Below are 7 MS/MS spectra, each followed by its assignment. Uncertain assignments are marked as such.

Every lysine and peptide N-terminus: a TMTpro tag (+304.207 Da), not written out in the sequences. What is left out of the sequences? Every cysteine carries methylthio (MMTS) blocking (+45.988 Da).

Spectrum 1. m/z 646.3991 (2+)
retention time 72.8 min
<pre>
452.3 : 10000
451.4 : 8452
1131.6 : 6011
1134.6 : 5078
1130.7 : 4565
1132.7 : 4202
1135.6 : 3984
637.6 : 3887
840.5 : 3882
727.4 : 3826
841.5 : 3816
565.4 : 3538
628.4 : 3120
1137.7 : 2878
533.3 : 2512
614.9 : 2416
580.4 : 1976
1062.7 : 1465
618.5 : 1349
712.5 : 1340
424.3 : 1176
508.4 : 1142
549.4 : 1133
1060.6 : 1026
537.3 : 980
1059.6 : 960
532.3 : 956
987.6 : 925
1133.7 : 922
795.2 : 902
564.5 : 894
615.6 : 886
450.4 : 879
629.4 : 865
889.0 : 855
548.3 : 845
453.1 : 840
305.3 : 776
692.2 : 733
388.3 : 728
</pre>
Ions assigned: none made
ID: unknown

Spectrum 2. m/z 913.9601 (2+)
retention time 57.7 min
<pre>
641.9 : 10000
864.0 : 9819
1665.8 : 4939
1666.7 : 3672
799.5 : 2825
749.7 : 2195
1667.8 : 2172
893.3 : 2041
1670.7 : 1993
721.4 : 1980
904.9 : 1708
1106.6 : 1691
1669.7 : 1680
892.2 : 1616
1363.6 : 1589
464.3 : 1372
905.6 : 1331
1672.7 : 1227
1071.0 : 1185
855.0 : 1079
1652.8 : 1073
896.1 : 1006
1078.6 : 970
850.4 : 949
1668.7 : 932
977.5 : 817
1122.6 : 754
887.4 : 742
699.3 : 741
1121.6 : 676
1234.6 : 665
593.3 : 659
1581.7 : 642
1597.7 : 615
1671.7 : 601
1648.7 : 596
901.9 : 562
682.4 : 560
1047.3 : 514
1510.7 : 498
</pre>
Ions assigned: none made
ID: unidentified

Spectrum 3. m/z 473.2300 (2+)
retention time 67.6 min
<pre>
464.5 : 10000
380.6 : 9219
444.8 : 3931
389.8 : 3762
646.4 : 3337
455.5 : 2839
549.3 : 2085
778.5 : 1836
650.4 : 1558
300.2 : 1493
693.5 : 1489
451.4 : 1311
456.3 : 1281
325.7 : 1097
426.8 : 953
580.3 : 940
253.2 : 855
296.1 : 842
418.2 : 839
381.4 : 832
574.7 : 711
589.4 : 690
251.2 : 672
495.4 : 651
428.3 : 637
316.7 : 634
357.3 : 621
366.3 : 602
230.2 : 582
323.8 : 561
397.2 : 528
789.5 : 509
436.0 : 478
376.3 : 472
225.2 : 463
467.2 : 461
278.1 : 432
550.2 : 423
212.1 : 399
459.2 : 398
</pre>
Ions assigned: none made
ID: unidentified

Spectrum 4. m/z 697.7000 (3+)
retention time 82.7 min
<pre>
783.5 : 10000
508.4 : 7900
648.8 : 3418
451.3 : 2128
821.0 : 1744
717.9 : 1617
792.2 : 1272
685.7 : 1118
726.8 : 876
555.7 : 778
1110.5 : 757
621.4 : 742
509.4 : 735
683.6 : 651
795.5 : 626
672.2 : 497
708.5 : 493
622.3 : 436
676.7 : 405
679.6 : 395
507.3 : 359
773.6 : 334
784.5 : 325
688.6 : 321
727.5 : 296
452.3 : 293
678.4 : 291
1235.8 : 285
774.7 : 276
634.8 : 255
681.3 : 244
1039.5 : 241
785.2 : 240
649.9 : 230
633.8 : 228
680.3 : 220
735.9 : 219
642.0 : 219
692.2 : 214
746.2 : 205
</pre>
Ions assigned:
m/z 451.3: y1 +K
m/z 508.4: y2 +G
m/z 621.4: y3 +L
m/z 708.5: y4 +S
m/z 795.5: y5 +S
m/z 1039.5: b6
m/z 1110.5: b7 +A
m/z 648.8: b8++ +W
m/z 735.9: b10++ +SS
m/z 792.2: b11++ +L
m/z 821.0: b12++ +G
m/z 726.8: b10-H2O++
m/z 783.5: b11-H2O++
m/z 452.3: y1 M+1
m/z 509.4: y2 M+1
ID: CTELNQAWSSLGK (prob. 0.99)
Modifications: only the fixed ones
Calculated mass: 2090.0786 Da
Bond coverage: 7 of 12
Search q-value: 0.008
Species: Homo sapiens

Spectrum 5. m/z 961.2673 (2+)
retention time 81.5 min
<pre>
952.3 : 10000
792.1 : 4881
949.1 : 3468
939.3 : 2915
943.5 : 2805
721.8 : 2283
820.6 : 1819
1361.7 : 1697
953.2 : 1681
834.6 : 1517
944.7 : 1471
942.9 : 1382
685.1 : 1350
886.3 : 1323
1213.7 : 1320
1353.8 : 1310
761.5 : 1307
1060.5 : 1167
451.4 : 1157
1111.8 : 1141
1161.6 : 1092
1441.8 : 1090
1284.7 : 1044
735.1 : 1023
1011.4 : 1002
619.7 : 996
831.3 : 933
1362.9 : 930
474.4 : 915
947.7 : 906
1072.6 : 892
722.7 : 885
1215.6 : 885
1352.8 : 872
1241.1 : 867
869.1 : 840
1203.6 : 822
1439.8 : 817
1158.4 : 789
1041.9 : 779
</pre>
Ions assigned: none made
ID: no peptide assigned

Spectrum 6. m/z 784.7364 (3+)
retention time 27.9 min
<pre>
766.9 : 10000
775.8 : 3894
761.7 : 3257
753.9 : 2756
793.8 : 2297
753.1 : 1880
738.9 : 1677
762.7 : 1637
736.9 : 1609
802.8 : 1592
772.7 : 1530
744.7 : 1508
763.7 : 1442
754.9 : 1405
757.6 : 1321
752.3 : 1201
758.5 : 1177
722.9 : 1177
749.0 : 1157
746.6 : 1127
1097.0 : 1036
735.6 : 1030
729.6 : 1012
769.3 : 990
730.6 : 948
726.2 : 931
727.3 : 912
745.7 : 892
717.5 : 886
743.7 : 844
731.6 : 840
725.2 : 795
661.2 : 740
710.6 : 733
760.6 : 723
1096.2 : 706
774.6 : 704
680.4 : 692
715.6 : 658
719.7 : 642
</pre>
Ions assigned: none made
ID: unidentified

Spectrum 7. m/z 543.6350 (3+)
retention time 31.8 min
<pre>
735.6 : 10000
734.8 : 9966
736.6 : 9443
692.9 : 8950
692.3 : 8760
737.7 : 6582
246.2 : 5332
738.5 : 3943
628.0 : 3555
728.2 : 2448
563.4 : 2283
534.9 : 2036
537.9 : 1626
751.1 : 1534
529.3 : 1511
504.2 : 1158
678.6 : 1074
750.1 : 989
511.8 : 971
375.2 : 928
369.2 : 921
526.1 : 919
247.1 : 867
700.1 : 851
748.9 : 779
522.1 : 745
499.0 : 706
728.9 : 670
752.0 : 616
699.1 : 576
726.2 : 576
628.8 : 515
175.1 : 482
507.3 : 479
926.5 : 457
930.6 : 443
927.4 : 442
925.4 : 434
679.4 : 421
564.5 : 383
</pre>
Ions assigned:
m/z 175.1: y1 +R
m/z 246.2: y2 +A
m/z 375.2: y3 +E
m/z 504.2: y4 +E
m/z 369.2: b1++ +K
m/z 499.0: b3++ +MQ
m/z 563.4: b4++ +E
m/z 628.0: b5++ +E
m/z 692.3: b6++ +E
m/z 728.2: b7++ +A
m/z 537.9: parent-H2O+++
ID: KMQEEEAR (prob. 0.80)

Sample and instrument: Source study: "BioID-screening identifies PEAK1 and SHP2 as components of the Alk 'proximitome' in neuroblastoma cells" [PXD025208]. Sample organism: Homo sapiens. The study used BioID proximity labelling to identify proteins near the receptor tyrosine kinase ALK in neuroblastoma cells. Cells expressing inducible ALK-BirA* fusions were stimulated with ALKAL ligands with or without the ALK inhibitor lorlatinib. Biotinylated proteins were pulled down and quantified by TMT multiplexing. Sample conditions: strain: neuroblastoma cell line expressing inducible ALK-BirA*; material: cells; extract: streptavidin pull-down of biotinylated proteins. The protease here was trypsin. Instrument = Orbitrap Fusion Lumos; fragmentation = CID. Expect fragment mass errors of up to 0.5 m/z.